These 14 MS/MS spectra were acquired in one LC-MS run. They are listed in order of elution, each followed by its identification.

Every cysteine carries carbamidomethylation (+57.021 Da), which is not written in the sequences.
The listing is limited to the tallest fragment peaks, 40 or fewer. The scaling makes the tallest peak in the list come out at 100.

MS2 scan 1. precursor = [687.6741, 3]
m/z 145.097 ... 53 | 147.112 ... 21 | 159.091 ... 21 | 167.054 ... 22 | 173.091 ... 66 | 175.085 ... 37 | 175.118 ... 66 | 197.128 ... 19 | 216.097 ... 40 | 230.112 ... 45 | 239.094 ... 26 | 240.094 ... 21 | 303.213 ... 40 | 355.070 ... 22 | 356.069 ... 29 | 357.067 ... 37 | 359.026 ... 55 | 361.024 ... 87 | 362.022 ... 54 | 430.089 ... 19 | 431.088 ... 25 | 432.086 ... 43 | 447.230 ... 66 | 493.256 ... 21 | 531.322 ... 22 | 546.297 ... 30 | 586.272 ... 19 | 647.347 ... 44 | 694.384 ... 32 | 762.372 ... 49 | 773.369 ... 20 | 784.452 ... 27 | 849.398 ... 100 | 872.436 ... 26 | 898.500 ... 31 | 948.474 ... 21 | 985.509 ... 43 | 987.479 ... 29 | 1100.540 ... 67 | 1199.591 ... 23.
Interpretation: TAITQAGSMVDSGFYVEKR with an M+1 precursor [0.99]
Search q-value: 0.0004; From protein: Type III restriction protein res subunit (NITMOv2_1883, A0A0K2GBH7); Residues: 403-421; Order not fixed by the main ion series: T1-A2, I3-Q5, A6-M9, S12-F14, V16-E17
Fragment annotation: a(2) at 145.097, b(2) at 173.091, y(1) at 175.118, int. AGS at 216.097, y(2) at 303.213, y(8) 2+ at 493.256, y(4) at 531.322, y(5) at 694.384, y(14) 2+ at 773.369, y(8) at 985.509, y(9) at 1100.540, y(10) at 1199.591

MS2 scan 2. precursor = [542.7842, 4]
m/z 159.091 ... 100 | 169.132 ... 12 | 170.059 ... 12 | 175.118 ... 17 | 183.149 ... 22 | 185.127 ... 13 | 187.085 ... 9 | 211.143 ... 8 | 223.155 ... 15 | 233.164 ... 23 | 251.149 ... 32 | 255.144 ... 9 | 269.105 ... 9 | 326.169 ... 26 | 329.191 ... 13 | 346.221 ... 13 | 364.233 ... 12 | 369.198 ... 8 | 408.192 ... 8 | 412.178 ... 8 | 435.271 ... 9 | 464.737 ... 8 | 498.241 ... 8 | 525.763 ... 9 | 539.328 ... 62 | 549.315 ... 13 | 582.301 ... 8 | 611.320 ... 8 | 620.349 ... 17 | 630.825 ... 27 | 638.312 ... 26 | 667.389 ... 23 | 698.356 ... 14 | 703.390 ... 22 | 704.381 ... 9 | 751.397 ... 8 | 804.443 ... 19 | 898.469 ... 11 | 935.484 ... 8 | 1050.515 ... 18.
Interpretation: HLLANATWPLDMHQPLGPR with an M+1 precursor [0.99]
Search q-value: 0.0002; From protein: TnsA endonuclease (NITMOv2_0120, A0A0K2G6K3); Residues: 240-258; Order not fixed by the main ion series: H1-L2, T7-W8, P15-L16, G17-P18
Fragment annotation: immonium W at 159.091, y(1) at 175.118, int. PL-CO at 183.149, int. LA at 185.127, int. PL at 211.143, a(2) at 223.155, b(2) at 251.149, y(2)-NH3 at 255.144, int. MH at 269.105, int. PLD at 326.169, y(3) at 329.191, b(3)-H2O at 346.221, b(3) at 364.233, b(4) at 435.271, y(9) 2+ at 525.763, y(5) at 539.328, b(5) at 549.315, y(10) 2+ at 582.301, b(6) at 620.349, y(11) 2+ at 630.825, y(6) at 667.389, b(7)-H2O at 703.390, y(7) at 804.443, y(8) at 935.484, y(9) at 1050.515

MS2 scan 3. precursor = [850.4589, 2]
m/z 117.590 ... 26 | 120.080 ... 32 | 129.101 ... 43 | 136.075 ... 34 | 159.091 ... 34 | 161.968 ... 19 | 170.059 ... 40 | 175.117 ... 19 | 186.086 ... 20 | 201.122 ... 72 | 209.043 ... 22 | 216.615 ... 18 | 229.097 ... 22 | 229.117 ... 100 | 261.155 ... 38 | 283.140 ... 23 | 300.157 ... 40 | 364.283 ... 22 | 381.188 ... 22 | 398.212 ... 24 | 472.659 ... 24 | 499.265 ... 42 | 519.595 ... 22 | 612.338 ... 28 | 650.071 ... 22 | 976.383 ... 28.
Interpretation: DLAQTAQFLVITHNK with an M+1 precursor [0.90]
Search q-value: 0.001; From protein: Chromosome partition protein Smc (smc, A0A0K2G869); Residues: 1181-1195; Order not fixed by the main ion series: D1-L2, Q4-V10, N14-K15
Fragment annotation: immonium F at 120.080, y(1)-H2O at 129.101, a(2) at 201.122, b(2) at 229.117, y(2) at 261.155, b(3) at 300.157, y(3)-NH3 at 381.188, y(3) at 398.212, y(4) at 499.265, y(5) at 612.338

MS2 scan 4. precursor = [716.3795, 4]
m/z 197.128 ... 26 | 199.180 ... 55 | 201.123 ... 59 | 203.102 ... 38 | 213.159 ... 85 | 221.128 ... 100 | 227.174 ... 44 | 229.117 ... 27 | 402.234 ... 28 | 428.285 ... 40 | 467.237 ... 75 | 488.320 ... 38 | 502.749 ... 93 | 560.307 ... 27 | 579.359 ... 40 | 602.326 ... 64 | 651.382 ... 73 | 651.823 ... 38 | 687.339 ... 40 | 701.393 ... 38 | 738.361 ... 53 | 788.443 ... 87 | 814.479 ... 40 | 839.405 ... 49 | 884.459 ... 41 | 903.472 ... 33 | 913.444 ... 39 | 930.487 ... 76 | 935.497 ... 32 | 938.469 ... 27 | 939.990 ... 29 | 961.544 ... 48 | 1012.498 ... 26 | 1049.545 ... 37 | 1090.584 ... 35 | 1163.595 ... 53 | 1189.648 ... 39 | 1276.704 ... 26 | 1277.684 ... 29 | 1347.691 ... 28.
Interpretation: VITEADSHLHLVAQALNNFHYTVLR with an M+1 precursor [0.90]
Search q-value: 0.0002; From protein: Rhodanese domain-containing protein (NITMOv2_1005, A0A0K2GA36); Residues: 836-860; Order not fixed by the main ion series: V1-I2, T3-Q14, T22-R25
Fragment annotation: b(2) at 213.159, y(4) at 488.320, y(5) at 651.382, y(6) at 788.443, y(7) at 935.497, y(16)-NH3 2+ at 939.990, y(8) at 1049.545, y(9) at 1163.595, y(10) at 1276.704, y(11) at 1347.691

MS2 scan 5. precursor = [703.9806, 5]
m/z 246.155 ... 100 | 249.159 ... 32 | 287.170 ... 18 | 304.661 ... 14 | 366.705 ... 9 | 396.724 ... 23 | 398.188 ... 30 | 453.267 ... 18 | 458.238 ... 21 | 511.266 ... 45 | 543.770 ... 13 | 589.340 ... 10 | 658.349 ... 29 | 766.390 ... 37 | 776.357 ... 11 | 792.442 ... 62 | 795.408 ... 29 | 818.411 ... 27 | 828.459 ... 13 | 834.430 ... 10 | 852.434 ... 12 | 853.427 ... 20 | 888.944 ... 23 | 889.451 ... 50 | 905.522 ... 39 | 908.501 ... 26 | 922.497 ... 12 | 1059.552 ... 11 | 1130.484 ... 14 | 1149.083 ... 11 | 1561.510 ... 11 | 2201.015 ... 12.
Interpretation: M[Oxidation]HLIPLALLVTPNVHEAQQLSGVEIHSLPDAR with an M+1 precursor [0.90]
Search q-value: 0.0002; From protein: hydroxymethylpyrimidine kinase (thiD, A0A0K2G988); Residues: 129-160; Order not fixed by the main ion series: M1-L3, L6-A7, L9-T11, P12-E24, S27-L28, P29-D30, A31-R32
Fragment annotation: y(2) at 246.155, b(5) 2+ at 304.661, b(7) 2+ at 396.724, b(3) at 398.188, b(8) 2+ at 453.267, y(4) at 458.238, b(4) at 511.266, y(6) at 658.349, y(21) 3+ at 766.390, b(7) at 792.442, y(7) at 795.408, y(16)-NH3 2+ at 852.434, b(8) at 905.522, y(8) at 908.501, y(21) 2+ at 1149.083

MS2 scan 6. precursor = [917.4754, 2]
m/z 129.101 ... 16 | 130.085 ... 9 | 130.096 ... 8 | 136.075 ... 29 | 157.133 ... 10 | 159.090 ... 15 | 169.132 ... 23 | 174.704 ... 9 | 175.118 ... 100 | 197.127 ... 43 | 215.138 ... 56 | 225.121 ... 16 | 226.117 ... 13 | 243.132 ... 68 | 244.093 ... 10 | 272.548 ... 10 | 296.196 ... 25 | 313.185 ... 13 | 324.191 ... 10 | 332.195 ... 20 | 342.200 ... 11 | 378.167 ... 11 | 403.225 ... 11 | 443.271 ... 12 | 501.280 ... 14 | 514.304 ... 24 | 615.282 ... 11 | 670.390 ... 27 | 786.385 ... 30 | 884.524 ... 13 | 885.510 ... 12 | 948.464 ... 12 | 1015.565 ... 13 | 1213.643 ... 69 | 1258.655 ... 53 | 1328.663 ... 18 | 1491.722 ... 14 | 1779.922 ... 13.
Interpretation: ELVYDPTMLTPAVLDR with an M+1 precursor [0.99]
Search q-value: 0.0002; From protein: Putative 2-hydroxy-6-ketonona-2,4-dienedioate hydrolase (NITMOv2_1094, A0A0K2G9B0); Residues: 184-199; Order not fixed by the main ion series: E1-L2, P6-T7, L9-T10, P11-V13, L14-D15
Fragment annotation: immonium Y at 136.075, y(1) at 175.118, a(2) at 215.138, b(2)-H2O at 225.121, b(2) at 243.132, b(3)-H2O at 324.191, b(3) at 342.200, y(3) at 403.225, y(6) at 670.390, y(8) at 884.524, y(9) at 1015.565, y(11) at 1213.643, y(12) at 1328.663, y(13) at 1491.722

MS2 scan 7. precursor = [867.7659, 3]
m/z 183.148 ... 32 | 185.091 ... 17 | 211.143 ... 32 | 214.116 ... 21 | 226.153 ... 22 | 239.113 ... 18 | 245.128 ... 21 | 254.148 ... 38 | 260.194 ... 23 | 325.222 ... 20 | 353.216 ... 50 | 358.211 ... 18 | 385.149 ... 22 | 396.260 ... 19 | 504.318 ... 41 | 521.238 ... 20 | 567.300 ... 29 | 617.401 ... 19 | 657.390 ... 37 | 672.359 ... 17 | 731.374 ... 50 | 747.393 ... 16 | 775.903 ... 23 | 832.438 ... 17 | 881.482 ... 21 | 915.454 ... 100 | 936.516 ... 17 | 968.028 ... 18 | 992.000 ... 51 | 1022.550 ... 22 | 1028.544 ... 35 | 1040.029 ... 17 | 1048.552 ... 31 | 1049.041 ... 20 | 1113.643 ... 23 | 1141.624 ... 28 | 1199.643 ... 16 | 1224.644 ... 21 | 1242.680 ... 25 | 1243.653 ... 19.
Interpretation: VNANFNAWLAQQQSIPSPLMGEGK with an M+1 precursor [0.85]
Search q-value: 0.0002; From protein: Type III restriction protein res subunit (NITMOv2_1883, A0A0K2GBH7); Residues: 854-877; Order not fixed by the main ion series: V1-N2, A3-Q12, Q13-S14, P16-S17, P18-L19, M20-K24
Fragment annotation: b(2) at 214.116, y(5) at 521.238, y(7) at 731.374, y(9) at 915.454, y(10) at 1028.544, y(12) at 1243.653

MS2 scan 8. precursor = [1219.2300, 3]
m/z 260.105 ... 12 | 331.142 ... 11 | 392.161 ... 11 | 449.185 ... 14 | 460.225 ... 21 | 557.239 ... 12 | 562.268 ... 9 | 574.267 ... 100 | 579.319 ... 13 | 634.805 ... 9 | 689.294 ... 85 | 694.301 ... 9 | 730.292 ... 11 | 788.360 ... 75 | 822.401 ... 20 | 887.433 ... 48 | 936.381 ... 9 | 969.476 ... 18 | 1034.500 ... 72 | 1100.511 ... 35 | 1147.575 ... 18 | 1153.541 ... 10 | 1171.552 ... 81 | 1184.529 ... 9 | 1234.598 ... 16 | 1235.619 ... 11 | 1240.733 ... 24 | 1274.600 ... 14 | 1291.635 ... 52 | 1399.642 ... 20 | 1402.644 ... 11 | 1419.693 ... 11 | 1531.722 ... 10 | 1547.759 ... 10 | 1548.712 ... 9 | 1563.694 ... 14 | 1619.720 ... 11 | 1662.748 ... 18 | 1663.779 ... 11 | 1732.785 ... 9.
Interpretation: GASLLHGGEFMAPMYGLCVDQQGSLFVVDNGNNR with an M+2 precursor [0.95]
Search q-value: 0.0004; From protein: Putative NHL repeat protein (NITMOv2_1342, A0A0K2G9Z7); Residues: 671-704; Order not fixed by the main ion series: G1-H6, G7-E9, Y15-G16, L17-D20, G31-R34
Fragment annotation: int. CV at 260.105, int. GLC at 331.142, int. PMY at 392.161, int. PMYG at 449.185, y(4) at 460.225, y(5)-NH3 at 557.239, int. PMYGL at 562.268, y(5) at 574.267, b(6) at 579.319, b(13) 2+ at 634.805, y(6) at 689.294, y(7) at 788.360, b(9) at 822.401, y(8) at 887.433, b(10) at 969.476, y(9) at 1034.500, b(11) at 1100.511, y(10) at 1147.575, b(12)-H2O at 1153.541, b(12) at 1171.552, y(21)-H2O 2+ at 1184.529, y(11) at 1234.598, y(12)-NH3 at 1274.600, y(12) at 1291.635, b(14) at 1399.642, y(13)-NH3 at 1402.644, y(13) at 1419.693, b(29)-H2O 2+ at 1531.722, y(14) at 1547.759, b(16) at 1619.720

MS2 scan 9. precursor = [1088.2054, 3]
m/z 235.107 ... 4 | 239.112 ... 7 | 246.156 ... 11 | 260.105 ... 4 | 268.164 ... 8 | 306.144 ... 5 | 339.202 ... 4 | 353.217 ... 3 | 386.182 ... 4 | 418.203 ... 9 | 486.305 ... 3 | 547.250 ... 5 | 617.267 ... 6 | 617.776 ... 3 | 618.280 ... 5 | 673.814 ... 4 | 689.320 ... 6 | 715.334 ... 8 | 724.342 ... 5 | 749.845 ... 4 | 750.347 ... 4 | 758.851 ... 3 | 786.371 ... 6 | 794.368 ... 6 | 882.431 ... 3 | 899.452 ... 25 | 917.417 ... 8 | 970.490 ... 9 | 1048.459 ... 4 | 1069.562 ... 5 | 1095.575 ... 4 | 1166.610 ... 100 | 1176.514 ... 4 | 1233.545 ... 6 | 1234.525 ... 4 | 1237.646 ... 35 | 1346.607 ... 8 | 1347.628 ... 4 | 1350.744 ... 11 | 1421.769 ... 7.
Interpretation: THFTIDAMMQGLTSAYAAIAPVAPIAAEGDRA with an M+2 precursor [0.99]
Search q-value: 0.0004; From protein: Putative Glycosyl transferase group 1 (NITMOv2_3514, A0A0K2GG46); Residues: 354-385; Order not fixed by the main ion series: T1-H2, T4-D6, S14-A17, P24-I25, G29-D30, R31-A32
Fragment annotation: int. AY at 235.107, b(2) at 239.112, y(2) at 246.156, int. MQ at 260.105, int. APV at 268.164, int. AYA at 306.144, int. APVA at 339.202, int. AIAP at 353.217, b(3) at 386.182, y(4) at 418.203, y(5) at 547.250, b(11) 2+ at 617.267, y(6) at 618.280, b(12) 2+ at 673.814, y(7) at 689.320, b(6) at 715.334, b(13) 2+ at 724.342, b(14)-H2O 2+ at 758.851, b(7) at 786.371, b(15)-H2O 2+ at 794.368, y(9)-NH3 at 882.431, y(9) at 899.452, b(8) at 917.417, y(10) at 970.490, b(9) at 1048.459, y(11) at 1069.562, y(12) at 1166.610, b(10) at 1176.514, b(11) at 1233.545, y(13) at 1237.646, b(12) at 1346.607, y(14) at 1350.744, y(15) at 1421.769

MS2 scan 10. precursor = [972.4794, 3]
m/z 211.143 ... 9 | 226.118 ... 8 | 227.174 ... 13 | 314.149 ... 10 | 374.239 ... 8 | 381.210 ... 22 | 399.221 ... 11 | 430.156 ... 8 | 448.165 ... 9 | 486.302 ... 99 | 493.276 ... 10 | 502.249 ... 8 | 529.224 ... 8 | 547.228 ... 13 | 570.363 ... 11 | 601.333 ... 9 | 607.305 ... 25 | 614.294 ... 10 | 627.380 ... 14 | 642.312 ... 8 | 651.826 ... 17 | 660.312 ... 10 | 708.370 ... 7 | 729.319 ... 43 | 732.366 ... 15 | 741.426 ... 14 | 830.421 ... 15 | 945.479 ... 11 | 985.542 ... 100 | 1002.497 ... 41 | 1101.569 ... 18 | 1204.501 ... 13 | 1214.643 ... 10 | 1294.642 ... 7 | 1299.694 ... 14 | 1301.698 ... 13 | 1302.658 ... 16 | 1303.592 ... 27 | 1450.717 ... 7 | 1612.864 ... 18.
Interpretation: PATACLDPFCAVPTLSLVGNVMDPITR [0.90]
Error: -7.8 ppm; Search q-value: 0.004; From protein: Glutamine synthetase (glnA, A0A0K2G9R8); Residues: 72-98; Order not fixed by the main ion series: P1-L6, P8-A11, P13-L15, N20-V21, P24-R27
Fragment annotation: int. PI at 211.143, int. PTLS at 399.221, y(4) at 486.302, y(5) at 601.333, b(6) at 614.294, b(7) at 729.319, y(6) at 732.366, y(8) at 945.479, y(9) at 1002.497, y(10) at 1101.569, b(11) at 1204.501, y(11) at 1214.643, y(12) at 1301.698, b(12) at 1303.592, y(15) at 1612.864

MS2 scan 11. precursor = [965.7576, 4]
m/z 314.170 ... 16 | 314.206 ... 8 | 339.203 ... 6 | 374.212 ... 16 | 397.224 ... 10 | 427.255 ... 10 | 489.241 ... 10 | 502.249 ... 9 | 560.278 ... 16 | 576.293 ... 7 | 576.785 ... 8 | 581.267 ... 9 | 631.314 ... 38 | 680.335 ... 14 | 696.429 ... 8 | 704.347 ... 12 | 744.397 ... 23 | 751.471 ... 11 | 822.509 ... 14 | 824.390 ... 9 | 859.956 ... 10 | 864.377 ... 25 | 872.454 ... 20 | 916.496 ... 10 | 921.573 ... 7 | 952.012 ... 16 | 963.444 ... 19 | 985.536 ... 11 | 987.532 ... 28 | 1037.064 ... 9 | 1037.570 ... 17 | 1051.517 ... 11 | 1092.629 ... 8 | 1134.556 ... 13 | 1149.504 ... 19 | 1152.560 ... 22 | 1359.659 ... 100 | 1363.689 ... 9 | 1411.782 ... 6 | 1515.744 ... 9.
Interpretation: GTADHVSGVNLTPLKDLLAAVQAAGVPIWVCGACAVAR with an M+2 precursor [0.90]
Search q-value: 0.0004; From protein: Uncharacterized protein (NITMOv2_3952, A0A0K2GI95); Residues: 50-87; Order not fixed by the main ion series: G1-V6, S7-V9, N10-L11, P13-L17, Q22-A24, G25-V26, P27-W29, G32-A33, C34-R38
Fragment annotation: int. PIW at 397.224, y(5) at 576.293, b(12) 2+ at 576.785, b(6) at 581.267, y(12) 2+ at 680.335, y(7) at 704.347, b(9) at 824.390, b(17) 2+ at 859.956, y(8) at 864.377, b(18) 2+ at 916.496, b(19) 2+ at 952.012, y(9) at 963.444, b(20) 2+ at 987.532, b(21) 2+ at 1037.064, b(21) 2+ isotope at 1037.570, b(11) at 1051.517, b(12)-H2O at 1134.556, b(12) at 1152.560, y(12) at 1359.659, y(14) at 1515.744

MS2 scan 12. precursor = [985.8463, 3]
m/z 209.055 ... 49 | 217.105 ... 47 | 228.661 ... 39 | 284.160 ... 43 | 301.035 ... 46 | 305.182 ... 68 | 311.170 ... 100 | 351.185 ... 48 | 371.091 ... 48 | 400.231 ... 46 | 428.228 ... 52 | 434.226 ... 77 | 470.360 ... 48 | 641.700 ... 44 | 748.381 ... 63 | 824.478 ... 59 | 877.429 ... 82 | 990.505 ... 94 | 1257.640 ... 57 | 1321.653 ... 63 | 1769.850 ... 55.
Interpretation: LAGWISPVPGGVGPMTIAM[Oxidation]LLENTVESAK with an M+1 precursor [0.85]
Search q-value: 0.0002; From protein: Bifunctional protein FolD (folD, A0A0K2G8C4); Residues: 252-280; Order not fixed by the main ion series: L1-W4, I5-V8, P9-I17, A18-L20, N23-V25, S27-K29
Fragment annotation: int. SPV at 284.160, y(3) at 305.182, int. VPGG at 311.170, a(4) at 400.231, b(4) at 428.228, y(4) at 434.226, y(7) at 748.381, b(8) at 824.478, y(8) at 877.429, y(9) at 990.505, y(12) at 1321.653

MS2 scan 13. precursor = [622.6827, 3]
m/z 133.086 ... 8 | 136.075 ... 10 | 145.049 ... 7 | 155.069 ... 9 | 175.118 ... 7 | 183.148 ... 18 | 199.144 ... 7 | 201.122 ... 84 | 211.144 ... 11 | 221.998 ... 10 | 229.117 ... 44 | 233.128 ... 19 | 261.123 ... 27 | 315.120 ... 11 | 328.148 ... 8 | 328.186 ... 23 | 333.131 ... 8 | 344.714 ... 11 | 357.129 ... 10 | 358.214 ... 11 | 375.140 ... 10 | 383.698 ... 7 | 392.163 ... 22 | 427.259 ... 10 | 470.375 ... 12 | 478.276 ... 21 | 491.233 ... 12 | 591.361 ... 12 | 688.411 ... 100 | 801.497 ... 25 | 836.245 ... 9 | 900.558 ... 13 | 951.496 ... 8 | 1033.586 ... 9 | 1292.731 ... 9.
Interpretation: DIVVFPYMVLPLFVGR with an M+1 precursor [0.99]
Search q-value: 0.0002; From protein: Lon protease (lon, A0A0K2GGH6); Residues: 28-43; Order not fixed by the main ion series: D1-I2, F5-M8, F13-G15
Fragment annotation: immonium Y at 136.075, y(1) at 175.118, int. LP-CO at 183.148, int. VV at 199.144, a(2) at 201.122, int. LP at 211.144, b(2) at 229.117, int. PY-CO at 233.128, int. PY at 261.123, b(3) at 328.186, y(6) 2+ at 344.714, int. PLF at 358.214, int. PYM at 392.163, b(4) at 427.259, y(4) at 478.276, int. PYMV at 491.233, y(5) at 591.361, y(6) at 688.411, y(7) at 801.497, y(8) at 900.558

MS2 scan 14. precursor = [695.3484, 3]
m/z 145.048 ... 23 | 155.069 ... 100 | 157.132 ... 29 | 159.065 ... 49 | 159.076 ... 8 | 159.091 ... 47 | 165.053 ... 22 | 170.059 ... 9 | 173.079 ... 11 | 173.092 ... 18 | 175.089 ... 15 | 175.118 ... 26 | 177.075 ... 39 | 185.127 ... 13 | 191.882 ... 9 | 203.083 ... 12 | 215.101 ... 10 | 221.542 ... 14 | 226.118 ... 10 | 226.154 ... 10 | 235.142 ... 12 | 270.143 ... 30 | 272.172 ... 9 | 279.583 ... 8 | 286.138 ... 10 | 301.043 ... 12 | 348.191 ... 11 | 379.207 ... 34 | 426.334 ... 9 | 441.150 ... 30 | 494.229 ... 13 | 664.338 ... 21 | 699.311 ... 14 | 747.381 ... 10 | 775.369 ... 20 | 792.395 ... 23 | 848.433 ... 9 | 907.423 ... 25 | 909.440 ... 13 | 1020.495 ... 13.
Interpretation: AMLDVLSFWLDQGLDGFR with an M+1 precursor [0.90]
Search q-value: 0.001; From protein: maltose alpha-D-glucosyltransferase (treS, A0A0K2GH45); Residues: 184-201; Order not fixed by the main ion series: A1-M2, L3-W9, G13-L14, G16-F17
Fragment annotation: immonium W at 159.091, a(2) at 175.089, y(1) at 175.118, b(2) at 203.083, int. GLD at 286.138, int. LSF at 348.191, y(3) at 379.207, y(4) at 494.229, y(6) at 664.338, y(7)-NH3 at 775.369, y(7) at 792.395, y(8) at 907.423, y(9) at 1020.495

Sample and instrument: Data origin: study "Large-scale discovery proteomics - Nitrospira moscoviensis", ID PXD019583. Sample: Nitrospira moscoviensis. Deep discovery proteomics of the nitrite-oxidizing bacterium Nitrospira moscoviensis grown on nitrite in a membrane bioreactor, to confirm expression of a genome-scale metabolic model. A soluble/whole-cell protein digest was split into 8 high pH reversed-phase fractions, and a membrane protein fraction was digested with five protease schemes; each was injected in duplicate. Experimental condition: run type: fraction series; strain: M-1; genome: NZ_CP011801.1; material: cells; medium: NOB mineral salts medium with nitrite; setting: membrane bioreactor, steady state; extract: soluble protein fraction, high pH reversed-phase fractionated; fraction: high pH fraction 8. Proteolysis was carried out with trypsin. Which instrument? Q Exactive.